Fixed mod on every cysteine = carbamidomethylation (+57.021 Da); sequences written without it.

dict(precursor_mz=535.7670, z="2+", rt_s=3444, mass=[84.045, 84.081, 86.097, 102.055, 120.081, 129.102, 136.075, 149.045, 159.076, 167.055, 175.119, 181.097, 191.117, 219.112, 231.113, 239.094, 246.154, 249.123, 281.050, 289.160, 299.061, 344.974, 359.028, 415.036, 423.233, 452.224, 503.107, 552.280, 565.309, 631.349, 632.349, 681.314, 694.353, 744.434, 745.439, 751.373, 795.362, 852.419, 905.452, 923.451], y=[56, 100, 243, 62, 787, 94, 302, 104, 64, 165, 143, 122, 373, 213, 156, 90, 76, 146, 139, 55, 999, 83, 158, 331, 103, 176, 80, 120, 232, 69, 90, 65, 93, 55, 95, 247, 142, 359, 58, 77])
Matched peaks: y1 +R at 175.119, y2 +N at 289.160, y3 +Y at 452.224, y4 +L at 565.309, y5 +E at 694.353, y6 +G at 751.373, y7 +T at 852.419, y8 +A at 923.451, b2 +FA at 219.112, y8-18 at 905.452, a2 at 191.117, int. TG at 159.076, imm. E-18 at 84.045, imm. L/I at 86.097, imm. E at 102.055, imm. F at 120.081, imm. Y at 136.075
Best candidate: FATGELYNR
Certainty: firm, 99%
Chemical formula: C48H71N13O15; Theoretical neutral mass: 1069.5193 Da; Precursor mass error: +0.2 ppm; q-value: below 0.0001; Precursor neutral mass: 1069.519 Da; Order not shown by the fragments: none

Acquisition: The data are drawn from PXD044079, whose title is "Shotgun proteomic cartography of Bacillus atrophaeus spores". organism=Bacillus atrophaeus ATCC 9372. Sample conditions: strain: ATCC 9372; material: spores; extract: SDS-PAGE single band, trypsin digest. Enzyme used for proteolysis: trypsin. Run on Q Exactive HF.